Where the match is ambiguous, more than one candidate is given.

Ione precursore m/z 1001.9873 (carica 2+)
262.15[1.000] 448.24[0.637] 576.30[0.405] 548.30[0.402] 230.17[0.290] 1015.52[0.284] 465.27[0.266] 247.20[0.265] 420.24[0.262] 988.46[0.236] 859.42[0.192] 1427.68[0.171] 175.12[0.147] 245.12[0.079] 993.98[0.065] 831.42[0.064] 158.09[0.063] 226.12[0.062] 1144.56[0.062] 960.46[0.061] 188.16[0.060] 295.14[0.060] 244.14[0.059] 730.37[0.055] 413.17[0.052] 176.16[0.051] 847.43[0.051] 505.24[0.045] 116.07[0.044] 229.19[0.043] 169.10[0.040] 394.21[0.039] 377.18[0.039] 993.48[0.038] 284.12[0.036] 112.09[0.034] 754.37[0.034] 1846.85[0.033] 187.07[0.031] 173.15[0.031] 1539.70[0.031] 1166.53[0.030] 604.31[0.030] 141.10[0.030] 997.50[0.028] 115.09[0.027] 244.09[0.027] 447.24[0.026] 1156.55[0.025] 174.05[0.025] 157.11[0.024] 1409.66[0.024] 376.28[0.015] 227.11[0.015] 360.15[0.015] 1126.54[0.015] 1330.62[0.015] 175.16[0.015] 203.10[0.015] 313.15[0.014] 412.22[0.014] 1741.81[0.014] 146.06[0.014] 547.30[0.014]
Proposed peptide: (tmt)-W(diox)QPGEEPAGSVVQDSR
Confidence in the match: 90%
Modifications: a TMT 6/10/11-plex tag on the N-terminus and dioxidation on W1 | Molecular formula: C82[13C]4H132N23[15N]O31 | Precursor error: +0.3 ppm | Intensity explained: 82% | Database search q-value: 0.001
Fragment annotation: 175.12 -> y1, 262.15 -> y2, 377.18 -> y3, 505.24 -> y4, 604.31 -> y5, 847.43 -> y8, 1015.52 -> y10, 1144.56 -> y11, 1330.62 -> y13, 1427.68 -> y14, 448.24 -> b1, 576.30 -> b2, 730.37 -> b4, 859.42 -> b5, 988.46 -> b6, 1156.55 -> b8, 157.11 -> y1-H2O, 158.09 -> y1-NH3, 244.14 -> y2-H2O, 245.12 -> y2-NH3, 360.15 -> y3-NH3, 997.50 -> y10-H2O, 1126.54 -> y11-H2O, 1409.66 -> y14-H2O, 420.24 -> a1, 548.30 -> a2, 831.42 -> a5, 960.46 -> a6, 993.48 -> parent-NH3++, 141.10 -> internal PA-CO, 169.10 -> internal PA, 187.07 -> internal GE, 226.12 -> internal QP, 244.09 -> internal QD, 284.12 -> internal PGE, 313.15 -> internal PAGS, 412.22 -> internal PAGSV, 413.17 -> internal PGEE, 112.09 -> imm R-NH3, 230.17 -> whole tag, 993.98 -> parent-NH3++ isotope

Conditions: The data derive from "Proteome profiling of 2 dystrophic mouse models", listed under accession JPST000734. Source organism: Mus musculus. The digesting enzyme was trypsin. The peptide ions were fragmented by HCD; the mass spectrometer was Q Exactive.